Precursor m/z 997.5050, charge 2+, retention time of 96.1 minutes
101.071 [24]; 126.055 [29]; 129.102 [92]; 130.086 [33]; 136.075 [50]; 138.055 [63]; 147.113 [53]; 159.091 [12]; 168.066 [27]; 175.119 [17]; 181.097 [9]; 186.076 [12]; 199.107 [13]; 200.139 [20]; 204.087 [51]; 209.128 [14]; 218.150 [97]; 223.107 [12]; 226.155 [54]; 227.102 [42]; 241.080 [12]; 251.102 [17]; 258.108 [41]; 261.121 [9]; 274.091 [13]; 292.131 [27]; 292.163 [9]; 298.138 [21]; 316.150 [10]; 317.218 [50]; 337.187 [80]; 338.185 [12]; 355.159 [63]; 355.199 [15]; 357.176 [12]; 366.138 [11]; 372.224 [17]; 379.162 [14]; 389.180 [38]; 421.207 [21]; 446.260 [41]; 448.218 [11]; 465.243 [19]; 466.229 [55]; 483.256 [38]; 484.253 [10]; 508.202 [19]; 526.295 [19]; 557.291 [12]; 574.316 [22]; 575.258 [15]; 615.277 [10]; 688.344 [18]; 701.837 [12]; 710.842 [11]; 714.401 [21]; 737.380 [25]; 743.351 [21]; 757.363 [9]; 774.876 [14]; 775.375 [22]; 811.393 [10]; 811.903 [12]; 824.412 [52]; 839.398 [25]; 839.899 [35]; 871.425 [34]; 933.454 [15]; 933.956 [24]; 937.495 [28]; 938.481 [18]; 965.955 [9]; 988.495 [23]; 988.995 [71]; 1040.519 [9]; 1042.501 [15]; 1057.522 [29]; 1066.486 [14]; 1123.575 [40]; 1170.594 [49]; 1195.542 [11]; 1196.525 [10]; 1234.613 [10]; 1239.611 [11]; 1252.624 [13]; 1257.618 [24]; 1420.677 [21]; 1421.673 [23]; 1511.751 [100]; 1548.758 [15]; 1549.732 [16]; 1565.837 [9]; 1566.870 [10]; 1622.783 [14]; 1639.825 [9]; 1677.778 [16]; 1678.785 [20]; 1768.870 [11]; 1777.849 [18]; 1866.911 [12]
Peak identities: Q immonium 101.071, y1-18 129.102, y1-17 130.086, Y immonium 136.075, y1 147.113, W immonium 159.091, int(PE-28) 199.107, y2-18 200.139, b2-17 209.128, y2 218.150, int(SY-28) 223.107, b2 226.155, int(PE) 227.102, int(SY) 251.102, int(EQ) 258.108, int(PY) 261.121, int(YQ) 292.131, y3 317.218, b3-18 337.187, int(PEQ) 355.159, b3 355.199, int(QEV) 357.176, int(SYQ) 379.162, int(QPY) 389.180, y4 446.260, b4-18 465.243, b4-17 466.229, b4 483.256, int(SYQE) 508.202, y5-17 557.291, y5 574.316, int(PYQW) 575.258, int(PEQPY) 615.277, int(PYQWL) 688.344, b11-18^2 701.837, b11^2 710.842, y6 737.380, b12^2 774.876, int(PYQWLS) 775.375, y13-18^2 811.393, y13-17^2 811.903, y7 824.412, b13^2 839.398, b13^2+i 839.899, b7 871.425, y15^2 933.454, y15^2+i 933.956, y8 937.495, precursor-18^2 988.495, precursor-17^2 988.995, b8 1057.522, y9 1123.575, b9 1170.594, y10-17 1234.613, b10-18 1239.611, b10 1257.618, b11 1420.677, b11+i 1421.673, y12 1511.751, b12 1548.758, y13-17 1622.783, y13 1639.825, b13 1677.778, b13+i 1678.785, y14 1768.870
Candidates, best first:
#1 KPEQPYQWLSYQEVAK [99%]
Formula: C93H136N22O27; Calculated mass: 1992.9945 Da; Matched intensity: 77%; Bond coverage: 13 of 15; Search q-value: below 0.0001; Taxon: Mus musculus

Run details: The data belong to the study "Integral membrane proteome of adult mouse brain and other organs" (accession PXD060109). The biological source of the sample is Mus musculus. The proteins underwent trypsin digestion.